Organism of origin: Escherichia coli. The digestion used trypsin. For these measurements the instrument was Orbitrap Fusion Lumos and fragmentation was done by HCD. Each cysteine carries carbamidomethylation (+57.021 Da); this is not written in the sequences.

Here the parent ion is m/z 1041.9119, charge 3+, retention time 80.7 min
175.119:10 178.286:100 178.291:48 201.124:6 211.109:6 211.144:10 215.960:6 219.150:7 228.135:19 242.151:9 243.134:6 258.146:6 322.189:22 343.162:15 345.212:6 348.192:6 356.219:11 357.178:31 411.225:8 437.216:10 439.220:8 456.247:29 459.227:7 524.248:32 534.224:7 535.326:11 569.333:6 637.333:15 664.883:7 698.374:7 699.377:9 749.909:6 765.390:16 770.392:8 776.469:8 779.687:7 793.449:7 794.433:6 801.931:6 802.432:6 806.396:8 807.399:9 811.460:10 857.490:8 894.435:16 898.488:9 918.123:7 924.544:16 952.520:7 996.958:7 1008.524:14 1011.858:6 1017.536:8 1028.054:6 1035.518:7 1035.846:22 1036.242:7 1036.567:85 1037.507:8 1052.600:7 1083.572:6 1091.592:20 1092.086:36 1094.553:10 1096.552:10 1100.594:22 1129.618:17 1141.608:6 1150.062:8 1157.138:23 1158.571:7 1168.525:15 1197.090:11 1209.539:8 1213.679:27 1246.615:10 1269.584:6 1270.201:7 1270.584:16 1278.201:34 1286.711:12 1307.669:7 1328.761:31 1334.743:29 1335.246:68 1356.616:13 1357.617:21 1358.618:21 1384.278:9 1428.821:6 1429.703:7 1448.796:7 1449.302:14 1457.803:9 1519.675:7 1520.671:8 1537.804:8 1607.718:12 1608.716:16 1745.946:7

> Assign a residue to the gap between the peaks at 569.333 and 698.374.
The residue mass of glutamate (E) is 129.043, which matches the gap of 129.041.

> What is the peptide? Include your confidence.
LNEVIELLQPAW[Trp->Kynurenin]QKEPDLNLLQFLQK (90%)

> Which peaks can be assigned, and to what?
211.11 b2-NH3 | 228.14 b2 | 258.15 y2-NH3 | 343.16 internal NEV | 356.22 internal IEL | 357.18 b3 | 439.22 b4-NH3 | 456.25 b4 | 535.33 y4 | 569.33 b5 | 664.88 y11^2 | 698.37 b6 | 776.47 y6 | 793.45 y13^2 | 794.43 b7-NH3 | 811.46 b7 | 857.49 y14^2 | 898.49 b15^2 | 924.54 b8 | 952.52 y15^2 | 1028.05 y17-NH3^2 | 1036.24 precursor-NH3^3 | 1036.57 y17^2 | 1052.60 b9 | 1091.59 y18-H2O^2 | 1092.09 y18-NH3^2 | 1100.59 y18^2 | 1157.14 y19^2 | 1213.68 y20^2 | 1278.20 y21^2 | 1328.76 y11 | 1334.74 y22^2 | 1335.25 y22^2 iso1 | 1384.28 y23^2 | 1448.80 y24^2 | 1449.30 y24^2 iso1 | 1457.80 y12

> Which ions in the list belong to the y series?
y4, y6, y11, y12, y13, y14, y15, y17, y18, y19, y20, y21, y22, y23 and y24.